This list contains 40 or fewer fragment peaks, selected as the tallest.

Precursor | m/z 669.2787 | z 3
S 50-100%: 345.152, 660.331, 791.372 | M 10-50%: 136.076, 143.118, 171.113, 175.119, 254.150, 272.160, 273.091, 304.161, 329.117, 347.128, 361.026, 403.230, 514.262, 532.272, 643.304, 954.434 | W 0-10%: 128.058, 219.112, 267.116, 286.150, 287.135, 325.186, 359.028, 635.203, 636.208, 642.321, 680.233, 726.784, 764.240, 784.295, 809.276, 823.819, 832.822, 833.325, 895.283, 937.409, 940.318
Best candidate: GLTAPDAEMLYMQEVER, carrying an iron(III) ion in place of three protons (+52.911 Da) at an undetermined site (prob. 90%)
From protein: Tyrosine-protein phosphatase non-receptor type 21 (PTPN21, Q16825)
Protein's organism: Homo sapiens
Measured neutral mass: 2004.814 Da
Assignments: 175.119 -> y(1) | 304.161 -> y(2) | 403.230 -> y(3) | 532.272 -> y(4) | 660.331 -> y(5) | 791.372 -> y(6) | 954.434 -> y(7) | 171.113 -> b(2) | 272.160 -> b(3) | 286.150 -> y(2)-H2O | 287.135 -> y(2)-NH3 | 514.262 -> y(4)-H2O | 642.321 -> y(5)-H2O | 643.304 -> y(5)-NH3 | 937.409 -> y(7)-NH3 | 254.150 -> b(3)-H2O | 325.186 -> b(4)-H2O | 143.118 -> a(2) | 136.076 -> imm Y

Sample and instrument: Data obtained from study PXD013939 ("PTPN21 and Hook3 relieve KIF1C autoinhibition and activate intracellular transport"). This sample is of Homo sapiens origin. Sample details: material: purified recombinant KIF1C-GFP with PTPN21 FERM domain; treatment: PTPN21 FERM domain; salt: 150 mM NaCl. The digestion used trypsin. The instrument in this experiment was Orbitrap Fusion.